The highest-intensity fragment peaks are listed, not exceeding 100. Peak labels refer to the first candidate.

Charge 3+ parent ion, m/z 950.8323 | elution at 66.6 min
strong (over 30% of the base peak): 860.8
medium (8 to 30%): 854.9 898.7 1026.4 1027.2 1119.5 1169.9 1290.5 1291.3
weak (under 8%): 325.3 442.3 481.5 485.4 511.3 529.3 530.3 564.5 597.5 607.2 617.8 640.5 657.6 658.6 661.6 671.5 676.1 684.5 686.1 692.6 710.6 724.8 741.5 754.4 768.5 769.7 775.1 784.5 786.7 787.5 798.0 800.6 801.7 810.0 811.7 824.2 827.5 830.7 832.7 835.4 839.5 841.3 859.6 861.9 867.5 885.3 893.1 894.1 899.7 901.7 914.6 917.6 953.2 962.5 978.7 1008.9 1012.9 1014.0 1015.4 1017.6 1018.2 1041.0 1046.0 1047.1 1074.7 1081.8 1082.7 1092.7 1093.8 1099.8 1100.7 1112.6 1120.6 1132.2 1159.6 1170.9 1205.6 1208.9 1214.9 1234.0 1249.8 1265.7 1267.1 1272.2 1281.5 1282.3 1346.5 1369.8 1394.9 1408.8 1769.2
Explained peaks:
657.6	y6
786.7	y7 +E
1012.9	y9 +LI
1099.8	y10 +S
607.2	y11++ +L
1769.2	y16
885.3	y16++
1026.4	y19++ +PGK
1119.5	y21++ +GE
1169.9	y22++ +T
1234.0	y24++ +GA
1290.5	y25++ +P[+15.9949]
860.8	y25+++
671.5	b8
800.6	b9 +E
768.5	y7-H2O
854.9	y25-H2O+++
769.7	y7-H2O 13C
787.5	y7 13C
801.7	b9 13C
1014.0	y9 13C
1100.7	y10 13C
Rank 1: TGLP[+15.9949]GATGEPGKPALC[+57.0215]DLSLIEPLKGDK (likely, 70%)

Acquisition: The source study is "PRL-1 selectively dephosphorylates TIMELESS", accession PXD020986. Material from Drosophila melanogaster was analysed. Sample conditions: strain: S2; material: cells, immunoprecipitated gel band. Enzymatic digestion was performed using trypsin. Which instrument and fragmentation? LTQ Orbitrap Elite and CID. Low-resolution MS/MS; allow 0.5 m/z on fragment masses.